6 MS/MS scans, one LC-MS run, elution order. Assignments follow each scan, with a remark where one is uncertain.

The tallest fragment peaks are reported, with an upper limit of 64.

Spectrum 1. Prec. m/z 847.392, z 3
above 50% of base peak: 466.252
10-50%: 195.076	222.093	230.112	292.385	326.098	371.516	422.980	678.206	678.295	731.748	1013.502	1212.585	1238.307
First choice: TQNQNQAQDQTAAQSQGFQPGHR
Confidence: possible, 60%
Alternative assignments: something else (possible, 40%)
Fragment matches: 230.112: b2, 466.252: y4, 1013.502: y9, 1212.585: y11

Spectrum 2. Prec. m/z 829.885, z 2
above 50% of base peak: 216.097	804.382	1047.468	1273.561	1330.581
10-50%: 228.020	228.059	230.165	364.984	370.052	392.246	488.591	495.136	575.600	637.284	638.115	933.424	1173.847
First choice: SQLGPENEGPTSTGER
Confidence: probable, 90%
Elemental formula: C66H107N21O29 | Theoretical neutral mass: 1657.7544 Da | Backbone bonds with an ion: 6 of 15 | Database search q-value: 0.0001
Fragment matches: 216.097: b2, 637.284: y12^2, 804.382: y8, 933.424: y9, 1047.468: y10, 1273.561: y12, 1330.581: y13

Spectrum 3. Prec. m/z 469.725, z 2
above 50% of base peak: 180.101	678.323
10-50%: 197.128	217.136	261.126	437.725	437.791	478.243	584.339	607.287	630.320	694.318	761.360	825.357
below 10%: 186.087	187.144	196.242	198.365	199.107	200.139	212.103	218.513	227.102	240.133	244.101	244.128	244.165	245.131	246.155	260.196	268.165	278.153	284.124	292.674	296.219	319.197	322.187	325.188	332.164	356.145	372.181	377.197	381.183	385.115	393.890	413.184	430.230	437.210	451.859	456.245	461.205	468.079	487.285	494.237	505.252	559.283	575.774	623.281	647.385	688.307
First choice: LM(ox)AETMAR
Confidence: confident, 99%
Elemental formula: C37H67N11O13S2 | Theoretical neutral mass: 937.4361 Da | Backbone bonds with an ion: 6 of 7 | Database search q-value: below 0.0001
Fragment matches: 197.128: b2-64, 246.155: y2, 261.126: b2, 268.165: b3-64, 332.164: b3, 377.197: y3, 381.183: y7-64^2, 413.184: y7^2, 437.725: p-64^2, 461.205: b4, 478.243: y4, 607.287: y5, 678.323: y6, 761.360: y7-64, 825.357: y7

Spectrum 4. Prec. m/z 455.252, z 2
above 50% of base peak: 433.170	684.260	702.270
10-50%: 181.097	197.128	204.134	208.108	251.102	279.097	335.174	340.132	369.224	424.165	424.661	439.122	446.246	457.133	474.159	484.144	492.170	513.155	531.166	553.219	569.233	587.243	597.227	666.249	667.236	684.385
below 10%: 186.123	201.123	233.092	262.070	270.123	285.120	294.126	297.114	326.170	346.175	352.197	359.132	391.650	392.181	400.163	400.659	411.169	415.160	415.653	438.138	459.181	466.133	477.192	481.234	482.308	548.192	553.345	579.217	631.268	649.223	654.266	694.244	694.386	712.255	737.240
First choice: QPMAIPPR
Confidence: probable, 90%
Elemental formula: C40H68N12O10S | Theoretical neutral mass: 908.4902 Da | Backbone bonds with an ion: 4 of 7 | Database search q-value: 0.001
Fragment matches: 208.108: b2-18, 340.132: b3-17, 352.197: y3-17, 369.224: y3, 411.169: b4-17, 446.246: p-18^2, 482.308: y4, 553.345: y5, 684.385: y6

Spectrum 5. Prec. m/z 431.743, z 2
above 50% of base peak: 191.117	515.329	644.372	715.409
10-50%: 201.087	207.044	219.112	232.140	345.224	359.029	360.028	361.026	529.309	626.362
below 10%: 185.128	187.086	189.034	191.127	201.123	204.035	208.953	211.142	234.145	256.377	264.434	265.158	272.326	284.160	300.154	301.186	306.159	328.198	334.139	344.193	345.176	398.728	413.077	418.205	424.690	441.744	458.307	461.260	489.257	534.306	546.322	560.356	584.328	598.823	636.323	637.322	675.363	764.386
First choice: FAEGLLGR
Confidence: confident, 99%
Elemental formula: C39H63N11O11 | Theoretical neutral mass: 861.4709 Da | Backbone bonds with an ion: 6 of 7 | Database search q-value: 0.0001
Fragment matches: 191.117: a2, 201.087: internal AE, 219.112: b2, 232.140: y2, 300.154: internal EGL, 328.198: y3-17, 345.224: y3, 458.307: y4, 515.329: y5, 626.362: y6-18, 644.372: y6, 715.409: y7

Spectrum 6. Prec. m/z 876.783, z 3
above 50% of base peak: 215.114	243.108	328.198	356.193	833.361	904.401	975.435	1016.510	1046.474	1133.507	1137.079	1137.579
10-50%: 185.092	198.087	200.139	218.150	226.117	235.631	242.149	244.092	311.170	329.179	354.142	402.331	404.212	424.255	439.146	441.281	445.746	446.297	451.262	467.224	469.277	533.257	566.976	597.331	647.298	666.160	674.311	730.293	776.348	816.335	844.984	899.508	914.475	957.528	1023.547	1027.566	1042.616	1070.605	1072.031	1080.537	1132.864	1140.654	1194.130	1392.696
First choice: GGGAILQGFRLPTNLSAAAGENEGEAK
Confidence: confident, 99%
Elemental formula: C112H182N34O39 | Theoretical neutral mass: 2627.3303 Da | Backbone bonds with an ion: 16 of 26 | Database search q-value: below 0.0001
Fragment matches: 200.139: y2-18, 215.114: a4, 218.150: y2, 242.149: internal LQ, 243.108: b4, 244.092: internal EN, 328.198: a5, 329.179: y3-18, 356.193: b5, 404.212: y4, 441.281: a6, 451.262: b6-18, 469.277: b6, 533.257: y5, 597.331: b7, 647.298: y6, 776.348: y7, 816.335: y8-17, 833.361: y8, 904.401: y9, 957.528: b10, 975.435: y10, 1016.510: y20^2, 1042.616: a11, 1046.474: y11, 1070.605: b11, 1072.031: y21-17^2, 1080.537: y21^2, 1133.507: y12, 1137.079: y22^2, 1137.579: y22^2 13C

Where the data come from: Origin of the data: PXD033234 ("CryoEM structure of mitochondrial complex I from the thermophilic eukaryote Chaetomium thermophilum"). Derived from Thermochaetoides thermophila. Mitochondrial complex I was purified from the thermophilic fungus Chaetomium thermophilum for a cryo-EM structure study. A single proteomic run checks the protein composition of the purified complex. Purified complex I reduced with TCEP, alkylated with IAA, digested on S-Trap, C18 desalted; nanoLC on 50 cm C18 column, 45 min gradient, Orbitrap Fusion Lumos data-dependent HCD. The protease used was trypsin. The fragmentation method was HCD, and the measurements were made on Orbitrap Fusion Lumos.